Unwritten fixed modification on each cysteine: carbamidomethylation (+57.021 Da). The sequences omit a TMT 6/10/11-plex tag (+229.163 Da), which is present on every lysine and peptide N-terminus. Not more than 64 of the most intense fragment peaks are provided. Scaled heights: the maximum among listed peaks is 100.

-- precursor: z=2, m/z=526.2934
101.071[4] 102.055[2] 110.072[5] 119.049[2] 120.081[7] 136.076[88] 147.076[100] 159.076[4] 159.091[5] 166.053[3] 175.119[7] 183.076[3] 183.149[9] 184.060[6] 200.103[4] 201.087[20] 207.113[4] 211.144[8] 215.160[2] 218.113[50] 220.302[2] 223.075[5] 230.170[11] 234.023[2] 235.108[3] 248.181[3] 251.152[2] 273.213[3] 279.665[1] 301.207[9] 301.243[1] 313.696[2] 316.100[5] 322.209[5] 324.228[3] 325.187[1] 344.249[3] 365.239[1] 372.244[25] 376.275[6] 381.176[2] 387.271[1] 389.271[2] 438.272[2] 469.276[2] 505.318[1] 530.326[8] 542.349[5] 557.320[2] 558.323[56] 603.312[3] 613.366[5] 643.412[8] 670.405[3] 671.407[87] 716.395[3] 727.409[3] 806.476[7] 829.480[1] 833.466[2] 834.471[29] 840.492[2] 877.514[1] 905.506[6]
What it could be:
#1 AAWLYAQ: 98%
Molecular formula: C48[13C]4H75N10[15N]O12
Monoisotopic mass: 1050.5701 Da
Mass error: +2.0 ppm
Explained intensity: 80%
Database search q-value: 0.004
Measured neutral mass: 1050.572 Da
Peptide ends: one end was not made by the enzyme
Stretches of unproven order: none
Annotated peaks: 101.071 immonium Q, 136.076 immonium Y, 147.076 y1, 159.091 immonium W, 200.103 y2-H2O, 201.087 y2-NH3, 207.113 int. YA-CO, 218.113 y2, 230.170 cleaved tag, 235.108 int. YA, 273.213 a1, 301.207 b1, 344.249 a2, 372.244 b2, 381.176 y3, 530.326 a3, 558.323 b3, 643.412 a4, 671.407 b4, 806.476 a5, 834.471 b5, 877.514 a6, 905.506 b6

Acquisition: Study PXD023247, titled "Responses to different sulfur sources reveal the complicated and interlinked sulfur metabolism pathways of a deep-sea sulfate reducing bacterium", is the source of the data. Derived from Oceanidesulfovibrio marinus. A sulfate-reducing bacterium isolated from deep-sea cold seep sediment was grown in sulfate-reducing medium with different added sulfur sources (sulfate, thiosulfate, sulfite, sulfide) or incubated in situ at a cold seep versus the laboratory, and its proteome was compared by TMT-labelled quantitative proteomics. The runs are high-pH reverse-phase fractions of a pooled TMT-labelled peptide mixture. Experimental condition: run type: fraction series; strain: CS1; material: cells. The protease here was trypsin. Acquisition details: instrument Q Exactive Plus, fragmentation HCD.